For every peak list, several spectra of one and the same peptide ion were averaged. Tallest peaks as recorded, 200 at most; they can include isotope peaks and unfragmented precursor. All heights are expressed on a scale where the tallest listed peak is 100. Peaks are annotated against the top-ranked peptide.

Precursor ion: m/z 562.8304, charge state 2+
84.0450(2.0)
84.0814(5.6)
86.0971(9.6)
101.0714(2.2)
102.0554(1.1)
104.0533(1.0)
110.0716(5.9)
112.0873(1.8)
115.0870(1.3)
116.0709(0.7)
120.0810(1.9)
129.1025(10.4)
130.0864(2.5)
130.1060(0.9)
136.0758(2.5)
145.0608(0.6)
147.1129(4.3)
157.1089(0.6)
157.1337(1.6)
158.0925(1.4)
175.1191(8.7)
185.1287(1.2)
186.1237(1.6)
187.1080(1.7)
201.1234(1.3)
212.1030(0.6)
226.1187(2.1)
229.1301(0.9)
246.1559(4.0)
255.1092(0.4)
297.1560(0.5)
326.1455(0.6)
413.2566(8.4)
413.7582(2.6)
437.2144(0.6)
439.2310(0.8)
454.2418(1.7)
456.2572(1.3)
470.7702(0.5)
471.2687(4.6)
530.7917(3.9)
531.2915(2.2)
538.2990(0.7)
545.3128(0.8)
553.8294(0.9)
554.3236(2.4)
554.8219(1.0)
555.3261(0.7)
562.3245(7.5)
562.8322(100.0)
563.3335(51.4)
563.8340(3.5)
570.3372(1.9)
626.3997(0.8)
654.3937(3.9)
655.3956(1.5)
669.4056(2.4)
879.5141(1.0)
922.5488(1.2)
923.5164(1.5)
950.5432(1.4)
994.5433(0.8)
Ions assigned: 84.0450 = imm. Q-NH3, 86.0971 = imm. L/I, 101.0714 = imm. Q, 112.0873 = imm. R-NH3, 157.1089 = y1-H2O, 157.1337 = a2, 158.0925 = y1-NH3, 175.1191 = y1, 185.1287 = b2, 226.1187 = internal PQ, 229.1301 = y2-NH3, 246.1559 = y2, 297.1560 = internal PQA, 413.2566 = y7²⁺, 413.7582 = y7²⁺ 13C, 439.2310 = b4-NH3, 454.2418 = y4-NH3, 456.2572 = b4, 470.7702 = y8²⁺, 471.2687 = y4, 538.2990 = b5-NH3, 553.8294 = precursor-H2O²⁺, 554.3236 = precursor-NH3²⁺, 554.8219 = precursor-NH3²⁺ 13C, 555.3261 = precursor-NH3²⁺ 13C2, 562.8322 = precursor²⁺, 563.3335 = precursor²⁺ 13C, 563.8340 = precursor²⁺ 13C2, 570.3372 = y5, 626.3997 = a6, 654.3937 = b6, 655.3956 = b6 13C, 669.4056 = y6, 879.5141 = b8, 922.5488 = a9, 950.5432 = b9, 994.5433 = y9-NH3
Candidate peptides:
1. LADRVVPQAR	0.99
PTMs: none | Elemental formula: C48H85N17O14 | Theoretical neutral mass: 1123.6462 Da | Backbone bonds with an ion: 7 of 9 | From protein: Phenylalanine--tRNA ligase beta subunit (pheT, P07395) | Residues: 689-698 | Organism: Escherichia coli | Order not fixed by the main ion series: L1-A2, P7-Q8

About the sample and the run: Sample from Escherichia coli. Fragmentation | HCD.